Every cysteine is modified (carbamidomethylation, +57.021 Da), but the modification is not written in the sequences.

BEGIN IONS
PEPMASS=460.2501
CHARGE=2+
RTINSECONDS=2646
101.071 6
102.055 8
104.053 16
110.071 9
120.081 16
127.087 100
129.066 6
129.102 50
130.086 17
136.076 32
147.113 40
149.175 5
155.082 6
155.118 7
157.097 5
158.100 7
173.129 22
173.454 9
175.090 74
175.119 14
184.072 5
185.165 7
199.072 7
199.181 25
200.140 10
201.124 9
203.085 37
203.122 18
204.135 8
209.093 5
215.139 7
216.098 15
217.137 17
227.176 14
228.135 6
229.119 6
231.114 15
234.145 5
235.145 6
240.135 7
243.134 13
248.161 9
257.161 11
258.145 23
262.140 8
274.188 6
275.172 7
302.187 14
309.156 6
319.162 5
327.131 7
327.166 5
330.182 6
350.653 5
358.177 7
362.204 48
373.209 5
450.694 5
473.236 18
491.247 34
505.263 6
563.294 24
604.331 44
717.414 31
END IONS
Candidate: AMIIESQK
Probability: 0.99
Matched intensity: 45%
Backbone bonds with an ion: 6 of 7
Source protein: NMT1/THI5-like protein (HMPREF0397_0386, D5RB01)
Taxon: Fusobacterium nucleatum
Peak identities:
  175.090 a2
  129.102 y1-18
  362.204 y3
  604.331 y5
  147.113 y1
  203.085 b2
  491.247 y4
  717.414 y6
  258.145 y2-17
  473.236 y4-18
  130.086 y1-17
  104.053 M immonium
  257.161 y2-18
  102.055 E immonium
  275.172 y2
  101.071 Q immonium

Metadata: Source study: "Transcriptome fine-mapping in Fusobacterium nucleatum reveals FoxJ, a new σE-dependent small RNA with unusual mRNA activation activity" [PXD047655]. The sample derives from Fusobacterium nucleatum subsp. nucleatum ATCC 23726. Conditions of this sample: strain: ATCC 23726; material: cells; genome: NZ_CP028109.1. Protease: trypsin. Acquired on Orbitrap Fusion with HCD.